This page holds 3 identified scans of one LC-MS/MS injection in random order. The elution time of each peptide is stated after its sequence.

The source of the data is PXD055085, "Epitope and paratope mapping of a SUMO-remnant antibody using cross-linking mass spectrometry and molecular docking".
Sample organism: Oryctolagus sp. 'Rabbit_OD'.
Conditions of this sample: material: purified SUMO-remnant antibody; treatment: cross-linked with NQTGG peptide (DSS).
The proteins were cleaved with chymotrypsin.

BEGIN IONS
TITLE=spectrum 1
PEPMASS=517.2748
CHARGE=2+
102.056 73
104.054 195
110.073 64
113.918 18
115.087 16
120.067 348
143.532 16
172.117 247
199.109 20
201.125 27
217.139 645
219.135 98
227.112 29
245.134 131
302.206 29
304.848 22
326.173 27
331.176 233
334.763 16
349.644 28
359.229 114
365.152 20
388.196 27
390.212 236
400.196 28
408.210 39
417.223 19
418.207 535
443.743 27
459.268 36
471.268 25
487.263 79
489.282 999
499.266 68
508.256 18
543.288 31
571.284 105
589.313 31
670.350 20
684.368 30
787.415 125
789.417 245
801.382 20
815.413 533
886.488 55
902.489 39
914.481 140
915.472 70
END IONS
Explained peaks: 120.067 -> y1; 219.135 -> y2; 789.417 -> y7; 245.134 -> b2; 589.313 -> b5; 815.413 -> b7; 408.210 -> b7²⁺; 914.481 -> b8; 102.056 -> y1-H2O; 201.125 -> y2-H2O; 684.368 -> y6-H2O; 217.139 -> a2; 787.415 -> a7; 886.488 -> a8; 199.109 -> internal-TP; 326.173 -> internal-PEV; 104.054 -> immonium M
Sequence: MISRTPEVT
Certainty: 0.99
Eluted at 44.0 min

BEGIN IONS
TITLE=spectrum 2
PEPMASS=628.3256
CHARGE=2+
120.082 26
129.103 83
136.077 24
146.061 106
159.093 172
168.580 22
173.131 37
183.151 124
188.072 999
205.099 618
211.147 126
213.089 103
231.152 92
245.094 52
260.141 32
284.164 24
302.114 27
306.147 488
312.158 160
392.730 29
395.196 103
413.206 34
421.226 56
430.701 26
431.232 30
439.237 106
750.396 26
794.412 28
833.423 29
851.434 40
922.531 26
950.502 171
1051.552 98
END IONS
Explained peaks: 205.099 -> y1; 306.147 -> y2; 439.237 -> b3; 750.396 -> b6; 851.434 -> b7; 950.502 -> b8; 1051.552 -> b9; 421.226 -> b3-H2O; 833.423 -> b7-H2O; 213.089 -> internal-PD; 312.158 -> internal-PDV; 413.206 -> internal-PDVT; 120.082 -> immonium F; 136.077 -> immonium Y; 159.093 -> immonium W
Sequence: KYFPDVTVTW
Certainty: 0.99
Eluted at 92.3 min

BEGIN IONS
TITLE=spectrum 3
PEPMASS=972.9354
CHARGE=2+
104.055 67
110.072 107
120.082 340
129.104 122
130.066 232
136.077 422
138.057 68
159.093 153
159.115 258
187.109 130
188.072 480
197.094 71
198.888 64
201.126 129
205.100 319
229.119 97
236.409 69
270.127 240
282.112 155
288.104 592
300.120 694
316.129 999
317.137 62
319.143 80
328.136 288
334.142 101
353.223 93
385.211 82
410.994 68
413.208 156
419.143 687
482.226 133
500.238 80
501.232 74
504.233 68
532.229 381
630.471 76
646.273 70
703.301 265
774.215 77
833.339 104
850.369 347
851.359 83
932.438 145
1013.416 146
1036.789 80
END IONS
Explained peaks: 205.100 -> y1; 334.142 -> y2; 932.438 -> y8; 288.104 -> b2; 419.143 -> b3; 532.229 -> b4; 646.273 -> b5; 703.301 -> b6; 850.369 -> b7; 1013.416 -> b8; 316.129 -> y2-H2O; 833.339 -> b7-NH3; 504.233 -> a4; 159.115 -> internal-SV-CO; 187.109 -> internal-SV; 201.126 -> internal-IS; 229.119 -> internal-DI; 282.112 -> internal-PSD-H2O; 300.120 -> internal-PSD; 319.143 -> internal-NGF; 413.208 -> internal-PSDI; 500.238 -> internal-PSDIS; 104.055 -> immonium M; 120.082 -> immonium F; 136.077 -> immonium Y; 159.093 -> immonium W
Sequence: (+26.02)-TC(+57.02)MINGFYPSDISVEW
Certainty: 0.90
Eluted at 109.8 min